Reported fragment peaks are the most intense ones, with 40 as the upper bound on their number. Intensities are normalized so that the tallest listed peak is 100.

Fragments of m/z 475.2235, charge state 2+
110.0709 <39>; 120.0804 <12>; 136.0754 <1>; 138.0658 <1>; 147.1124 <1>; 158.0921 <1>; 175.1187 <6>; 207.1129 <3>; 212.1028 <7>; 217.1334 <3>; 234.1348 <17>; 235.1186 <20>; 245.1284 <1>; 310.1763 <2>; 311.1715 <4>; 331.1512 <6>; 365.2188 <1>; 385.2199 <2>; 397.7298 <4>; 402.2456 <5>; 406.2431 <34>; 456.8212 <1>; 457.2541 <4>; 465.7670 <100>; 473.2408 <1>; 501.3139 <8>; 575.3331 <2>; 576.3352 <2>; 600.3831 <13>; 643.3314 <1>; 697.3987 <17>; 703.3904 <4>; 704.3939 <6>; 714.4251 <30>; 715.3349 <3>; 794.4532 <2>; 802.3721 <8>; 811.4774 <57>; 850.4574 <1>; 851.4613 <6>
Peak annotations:
| m/z | ion |
|---|---|
| 120.0804 | F immonium |
| 136.0754 | Y immonium |
| 147.1124 | y1 |
| 207.1129 | a2 |
| 310.1763 | y2 |
| 473.2408 | y3 |
| 715.3349 | y5 |
| 802.3721 | y6 |
ID: FSNQYYK
Match confidence: 90%
Modified residues: none
Mass error: -1.8 ppm
Intensity explained: 7%
Backbone bonds with an ion: 5 of 6
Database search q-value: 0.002
Further peaks fit a co-eluting peptide: HPNVVNLR (2+), giving y1 175.1187, b2 235.1186, y3 402.2456, y4 501.3139, y5 600.3831, y6 714.4251, y7 811.4774

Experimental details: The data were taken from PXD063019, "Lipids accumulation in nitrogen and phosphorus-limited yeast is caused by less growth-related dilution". The study's record names Yarrowia lipolytica and Rhodotorula toruloides. Sample conditions: strain: IFO0880; material: cells; method: label-free data-dependent acquisition, Orbitrap Fusion Lumos. Protease for the digest: trypsin. The fragments were produced by HCD.